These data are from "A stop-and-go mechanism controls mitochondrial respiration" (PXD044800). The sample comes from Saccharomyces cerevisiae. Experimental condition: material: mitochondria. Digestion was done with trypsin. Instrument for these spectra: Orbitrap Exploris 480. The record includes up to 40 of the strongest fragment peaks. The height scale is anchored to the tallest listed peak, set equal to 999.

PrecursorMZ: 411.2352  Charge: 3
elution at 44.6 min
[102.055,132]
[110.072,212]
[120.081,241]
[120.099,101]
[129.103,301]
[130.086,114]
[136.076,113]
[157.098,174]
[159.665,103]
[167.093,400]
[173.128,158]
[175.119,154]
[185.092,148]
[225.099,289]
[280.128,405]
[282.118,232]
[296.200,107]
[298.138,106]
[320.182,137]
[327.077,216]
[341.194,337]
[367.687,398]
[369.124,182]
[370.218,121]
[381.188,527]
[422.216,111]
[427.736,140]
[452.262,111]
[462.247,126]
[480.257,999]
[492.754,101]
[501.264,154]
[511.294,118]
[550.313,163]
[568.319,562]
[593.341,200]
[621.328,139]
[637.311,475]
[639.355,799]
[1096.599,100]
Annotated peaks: 480.26 b5, 639.36 y6, 568.32 y5, 381.19 b4, 341.19 y2, 129.10 y1-H2O, 225.10 b2, 282.12 b3, 110.07 imm. H, 593.34 b6, 157.10 internal-GV, 320.18 y6++, 462.25 b5-H2O, 511.29 y4, 130.09 y1-NH3, 422.22 internal-GGIH(+57.02), 452.26 a5
Interpretation: SHGVVIAGGIH(+57.02)K (confidence 75%); alternatively another sequence or form (confidence 25%)
Observed mass: 1230.684 Da